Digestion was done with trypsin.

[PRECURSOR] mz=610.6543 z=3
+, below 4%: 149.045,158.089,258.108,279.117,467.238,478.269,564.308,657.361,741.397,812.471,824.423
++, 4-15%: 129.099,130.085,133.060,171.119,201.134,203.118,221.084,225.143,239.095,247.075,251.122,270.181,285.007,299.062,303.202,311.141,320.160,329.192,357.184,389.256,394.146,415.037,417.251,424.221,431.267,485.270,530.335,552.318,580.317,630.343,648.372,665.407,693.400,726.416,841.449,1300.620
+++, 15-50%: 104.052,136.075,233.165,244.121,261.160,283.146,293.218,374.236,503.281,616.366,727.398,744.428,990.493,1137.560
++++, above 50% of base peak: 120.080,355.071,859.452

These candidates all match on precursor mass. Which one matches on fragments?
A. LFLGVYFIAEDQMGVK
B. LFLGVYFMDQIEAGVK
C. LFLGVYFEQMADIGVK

(B)
Matched b and y ions stand at 8 for A, 13 for B and 8 for C.

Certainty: near certain
Annotation: y3 = 303.20, y4 = 374.24, y5 = 503.28, y6 = 616.37, y7 = 744.43, y8 = 859.45, y9 = 990.49, y10 = 1137.56, y11 = 1300.62, b2 = 261.16, b4 = 431.27, b5 = 530.34, b6 = 693.40, y1-NH3 = 130.09, y5-H2O = 485.27, y7-H2O = 726.42, y7-NH3 = 727.40, y8-H2O = 841.45, a2 = 233.17, a6 = 665.41, int MD = 247.08, int FM-CO = 251.12, int EAG = 258.11, int LGV = 270.18, int FM = 279.12, int YF-CO = 283.15, int YF = 311.14, int GVY = 320.16, int FMD = 394.15, int FLGV = 417.25, Imm-M = 104.05, Imm-F = 120.08, Imm-Y = 136.08